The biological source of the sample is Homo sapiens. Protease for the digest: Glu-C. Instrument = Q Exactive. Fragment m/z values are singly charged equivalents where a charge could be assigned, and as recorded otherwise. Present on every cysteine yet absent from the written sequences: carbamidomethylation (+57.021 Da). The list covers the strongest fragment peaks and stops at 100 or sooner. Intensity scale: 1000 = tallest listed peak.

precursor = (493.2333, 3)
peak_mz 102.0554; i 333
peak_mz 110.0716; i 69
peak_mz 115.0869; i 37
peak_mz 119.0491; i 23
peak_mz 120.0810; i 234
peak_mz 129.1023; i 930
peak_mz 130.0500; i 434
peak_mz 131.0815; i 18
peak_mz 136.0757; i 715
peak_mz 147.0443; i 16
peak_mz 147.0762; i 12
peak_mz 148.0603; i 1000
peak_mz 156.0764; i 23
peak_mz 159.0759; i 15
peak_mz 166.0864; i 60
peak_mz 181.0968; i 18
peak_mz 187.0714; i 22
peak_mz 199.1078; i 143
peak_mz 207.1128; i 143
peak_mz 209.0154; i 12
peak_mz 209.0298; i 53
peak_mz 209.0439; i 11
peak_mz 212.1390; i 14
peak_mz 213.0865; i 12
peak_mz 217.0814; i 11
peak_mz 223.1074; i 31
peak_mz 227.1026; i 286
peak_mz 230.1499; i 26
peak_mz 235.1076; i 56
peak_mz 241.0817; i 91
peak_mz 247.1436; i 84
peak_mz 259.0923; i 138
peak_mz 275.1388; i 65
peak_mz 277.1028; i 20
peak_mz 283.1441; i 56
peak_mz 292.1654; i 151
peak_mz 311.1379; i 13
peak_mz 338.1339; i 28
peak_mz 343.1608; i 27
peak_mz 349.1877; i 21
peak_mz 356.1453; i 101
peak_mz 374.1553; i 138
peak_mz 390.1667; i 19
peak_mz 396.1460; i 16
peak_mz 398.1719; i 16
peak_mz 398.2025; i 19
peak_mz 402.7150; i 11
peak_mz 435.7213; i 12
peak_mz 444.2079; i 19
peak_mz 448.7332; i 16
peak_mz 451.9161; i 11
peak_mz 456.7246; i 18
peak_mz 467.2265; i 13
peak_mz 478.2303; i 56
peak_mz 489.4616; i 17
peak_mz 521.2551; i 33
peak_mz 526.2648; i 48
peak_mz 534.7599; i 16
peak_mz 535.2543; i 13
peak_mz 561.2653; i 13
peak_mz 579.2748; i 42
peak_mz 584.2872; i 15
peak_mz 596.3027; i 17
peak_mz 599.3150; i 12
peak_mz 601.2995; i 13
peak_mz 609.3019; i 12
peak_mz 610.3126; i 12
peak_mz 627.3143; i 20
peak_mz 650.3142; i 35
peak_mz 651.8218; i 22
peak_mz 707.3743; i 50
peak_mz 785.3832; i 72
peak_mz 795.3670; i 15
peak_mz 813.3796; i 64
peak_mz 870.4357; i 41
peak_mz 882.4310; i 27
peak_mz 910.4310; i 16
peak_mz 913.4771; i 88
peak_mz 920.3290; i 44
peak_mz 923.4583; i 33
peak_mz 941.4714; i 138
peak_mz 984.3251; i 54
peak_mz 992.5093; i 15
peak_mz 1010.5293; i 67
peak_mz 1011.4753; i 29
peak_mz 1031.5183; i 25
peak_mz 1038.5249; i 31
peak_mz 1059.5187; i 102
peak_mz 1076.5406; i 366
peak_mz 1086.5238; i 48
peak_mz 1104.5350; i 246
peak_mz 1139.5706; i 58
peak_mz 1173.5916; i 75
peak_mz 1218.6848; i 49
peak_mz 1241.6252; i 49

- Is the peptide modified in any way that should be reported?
  No modification to report.

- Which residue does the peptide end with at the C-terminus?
  Residue: glutamate (E).

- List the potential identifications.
  YKGETKSFYPEE (confidence 0.99)

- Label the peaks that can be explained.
  immonium E (102.0554) | immonium F (120.0810) | y1-H2O (130.0500) | immonium Y (136.0757) | y1 (148.0603) | int GE-CO (159.0759) | int GE (187.0714) | int PE-CO (199.1078) | int SF-CO (207.1128) | int TK-H2O (212.1390) | int PE (227.1026) | int TK (230.1499) | int SF (235.1076) | y2-H2O (259.0923) | b2-NH3 (275.1388) | y2 (277.1028) | int FY-CO (283.1441) | b2 (292.1654) | int FY (311.1379) | b3 (349.1877) | y3-H2O (356.1453) | y3 (374.1553) | int YPE (390.1667) | int SFY (398.1719) | b4 (478.2303) | int KSFY (526.2648) | b5-H2O (561.2653) | b5 (579.2748) | b10^2 (601.2995) | b6 (707.3743) | a8 (913.4771) | b8-H2O (923.4583) | b8 (941.4714) | a9 (1076.5406) | b9-H2O (1086.5238) | b9 (1104.5350)

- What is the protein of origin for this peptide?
  Heat shock cognate 71 kDa protein (HSPA8, P11142), residues 107 to 118.

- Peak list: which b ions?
  b2, b3, b4, b5, b6, b8, b9 and b10.

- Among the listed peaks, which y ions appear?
  y1, y2 and y3.

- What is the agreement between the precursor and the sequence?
  The m/z should be 493.2330 in theory, so the error is +0.5 ppm.